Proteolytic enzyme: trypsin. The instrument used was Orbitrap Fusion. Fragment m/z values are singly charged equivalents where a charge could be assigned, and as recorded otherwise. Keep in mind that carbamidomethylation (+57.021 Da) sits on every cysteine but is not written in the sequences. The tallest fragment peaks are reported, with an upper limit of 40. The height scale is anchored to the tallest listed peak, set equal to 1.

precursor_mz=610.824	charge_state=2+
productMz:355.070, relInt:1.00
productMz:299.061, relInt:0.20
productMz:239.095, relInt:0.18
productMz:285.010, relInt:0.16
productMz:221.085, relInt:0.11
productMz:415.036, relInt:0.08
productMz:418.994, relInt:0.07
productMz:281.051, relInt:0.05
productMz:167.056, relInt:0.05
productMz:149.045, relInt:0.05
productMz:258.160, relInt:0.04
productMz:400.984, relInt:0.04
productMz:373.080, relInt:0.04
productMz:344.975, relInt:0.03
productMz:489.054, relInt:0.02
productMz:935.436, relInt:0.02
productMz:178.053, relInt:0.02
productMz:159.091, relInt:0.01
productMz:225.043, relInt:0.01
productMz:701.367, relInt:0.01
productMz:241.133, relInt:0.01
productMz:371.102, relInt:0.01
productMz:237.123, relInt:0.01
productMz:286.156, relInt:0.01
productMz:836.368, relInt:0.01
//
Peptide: TYGVVGAGQVGGR
ID confidence: low, 60%
Other candidates: anything else [low, 40%]
Precursor neutral mass: 1219.633 Da
Fragment ions: y8 701.367, a2 237.123